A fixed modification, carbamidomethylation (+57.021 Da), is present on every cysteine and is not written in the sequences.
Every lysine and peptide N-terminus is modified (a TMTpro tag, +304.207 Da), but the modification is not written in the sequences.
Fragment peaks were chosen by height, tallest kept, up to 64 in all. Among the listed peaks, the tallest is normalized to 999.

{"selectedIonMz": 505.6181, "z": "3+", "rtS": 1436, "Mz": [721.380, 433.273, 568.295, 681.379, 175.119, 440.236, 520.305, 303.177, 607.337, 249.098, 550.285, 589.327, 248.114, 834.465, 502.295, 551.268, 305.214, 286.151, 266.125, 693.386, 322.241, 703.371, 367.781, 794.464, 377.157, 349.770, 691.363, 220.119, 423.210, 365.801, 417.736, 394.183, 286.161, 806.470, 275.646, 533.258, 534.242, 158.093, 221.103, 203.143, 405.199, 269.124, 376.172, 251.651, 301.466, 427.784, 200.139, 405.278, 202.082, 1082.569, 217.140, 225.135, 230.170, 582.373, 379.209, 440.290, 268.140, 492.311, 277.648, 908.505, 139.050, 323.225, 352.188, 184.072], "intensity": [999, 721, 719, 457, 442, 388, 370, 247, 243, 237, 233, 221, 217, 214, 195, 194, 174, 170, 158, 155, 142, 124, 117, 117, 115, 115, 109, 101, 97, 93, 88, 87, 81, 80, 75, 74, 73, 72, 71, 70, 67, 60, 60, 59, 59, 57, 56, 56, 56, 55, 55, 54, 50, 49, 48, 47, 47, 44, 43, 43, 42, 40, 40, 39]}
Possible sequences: {"QSSNLIQHQR": "99%"}
PTMs: only the fixed ones; Molecular formula: C57[13C]7H108N20[15N]2O20; Theoretical neutral mass: 1513.8286 Da; Precursor mass error: +2.6 ppm; Cleavages seen: 9 of 9; Measured neutral mass: 1513.832 Da
Peak identities:
721.380  b4
433.273  b1
568.295  y4
681.379  y5
175.119  y1
440.236  y3
520.305  b2
303.177  y2
607.337  b3
550.285  y4-H2O
589.327  b3-H2O
834.465  b5
502.295  b2-H2O
551.268  y4-NH3
305.214  cleaved tag
286.151  y2-NH3
266.125  internal-QH
693.386  a4
703.371  b4-H2O
794.464  y6
423.210  y3-NH3
394.183  internal-QHQ
806.470  a5
158.093  y1-NH3
405.278  a1
202.082  internal-SN
1082.569  y9
379.209  internal-IQH
492.311  a2
908.505  y7
184.072  internal-SN-H2O

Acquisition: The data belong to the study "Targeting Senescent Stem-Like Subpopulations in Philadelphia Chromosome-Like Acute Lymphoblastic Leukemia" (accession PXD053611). organism=Mus musculus. Sample details: run type: fraction series; material: leukemia cells from xenograft; health: CRLF2-rearranged Ph-like B-cell acute lymphoblastic leukemia; treatment: ruxolitinib in vivo; extract: TiO2 phosphopeptide enrichment; mixed channels: ruxolitinib 0, 3, 7, 28, 56 days in two xenograft models; fraction: 19. The peptides come from proteins digested with trypsin. The measurements used Q Exactive HF as the mass spectrometer and HCD for fragmentation.